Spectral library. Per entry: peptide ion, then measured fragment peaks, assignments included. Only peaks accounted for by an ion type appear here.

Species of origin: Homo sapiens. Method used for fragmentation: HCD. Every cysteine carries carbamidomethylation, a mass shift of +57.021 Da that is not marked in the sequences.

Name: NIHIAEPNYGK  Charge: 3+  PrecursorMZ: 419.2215
110.072 32 imm H
129.103 34 y1-H2O
130.087 12 y1-NH3
136.077 36 imm Y
147.114 23 y1
186.125 8 y2-H2O
200.141 20 a2
204.136 48 y2
212.105 32 internal PN
223.157 16 internal IH-CO
251.152 31 internal IH
281.139 14 y5-NH3(2+)
289.653 70 y5(2+)
322.191 6 internal HIA
347.184 18 b3-H2O
348.171 12 b3-NH3
365.196 53 b3
367.201 72 y3
375.170 13 internal PNY
451.234 14 internal HIAE
464.217 29 y4-NH3
478.281 31 b4
481.244 43 y4
514.771 6 y9(2+)
532.293 8 b5-NH3
549.319 43 b5
561.273 16 y5-NH3
578.298 100 y5
661.337 6 b6-NH3
678.363 25 b6
689.330 13 y6-H2O
778.377 10 y7
891.471 8 y8
P(correct): 0.99

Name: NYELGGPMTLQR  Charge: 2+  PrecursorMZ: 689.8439
101.072 6 imm Q
102.056 22 imm E
127.087 11 internal GP-CO
136.076 58 imm Y
155.082 9 internal GP
175.119 38 y1
197.129 8 internal TL-H2O
215.140 12 internal TL
228.135 9 internal LGG
250.119 88 a2
261.087 35 b2-NH3
265.118 4 internal YE-CO
278.114 64 b2
286.152 7 y2-NH3
293.113 9 internal YE
303.177 7 y2
389.144 7 b3-H2O
390.133 9 b3-NH3
407.156 52 b3
416.263 4 y3
517.311 13 y4
745.403 23 y6
802.431 25 y7
859.445 100 y8
972.531 56 y9
1101.578 33 y10
P(correct): 0.99